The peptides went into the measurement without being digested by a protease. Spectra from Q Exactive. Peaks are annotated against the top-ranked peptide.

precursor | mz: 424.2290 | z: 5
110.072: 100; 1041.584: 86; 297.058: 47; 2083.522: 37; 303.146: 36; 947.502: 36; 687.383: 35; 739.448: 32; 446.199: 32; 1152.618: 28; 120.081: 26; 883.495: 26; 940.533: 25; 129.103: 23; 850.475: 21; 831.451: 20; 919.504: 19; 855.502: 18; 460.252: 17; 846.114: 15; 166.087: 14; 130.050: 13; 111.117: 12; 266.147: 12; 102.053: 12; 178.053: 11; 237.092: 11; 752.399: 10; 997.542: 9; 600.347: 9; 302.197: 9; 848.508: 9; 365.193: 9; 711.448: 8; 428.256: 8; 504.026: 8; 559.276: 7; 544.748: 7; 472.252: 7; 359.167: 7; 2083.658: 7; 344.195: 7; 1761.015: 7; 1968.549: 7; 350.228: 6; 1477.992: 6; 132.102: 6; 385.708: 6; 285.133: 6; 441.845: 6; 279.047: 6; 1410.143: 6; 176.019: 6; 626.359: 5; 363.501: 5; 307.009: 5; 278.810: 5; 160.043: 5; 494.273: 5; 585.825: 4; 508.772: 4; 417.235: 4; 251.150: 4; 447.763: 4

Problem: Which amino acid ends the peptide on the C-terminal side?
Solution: F (phenylalanine).

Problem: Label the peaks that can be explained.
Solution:
* 166.087 = y1
* 303.146 = y2
* 940.533 = y8
* 1041.584 = y9
* 585.825 = y10(2+)
* 446.199 = b4
* 559.276 = b5
* 687.383 = b6
* 344.195 = b6(2+)
* 278.810 = b7(3+)
* 947.502 = b8
* 285.133 = y2-H2O
* 1152.618 = y10-H2O
* 883.495 = b8-CH4SO
* 919.504 = a8
* 251.150 = int(LH)
* 359.167 = int(SRD)
* 472.252 = int(SRDL)
* 110.072 = immonium H
* 120.081 = immonium F

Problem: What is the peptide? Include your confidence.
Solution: SSRDLKM[+15.9949]LETVRTPALHF
Match probability: 99%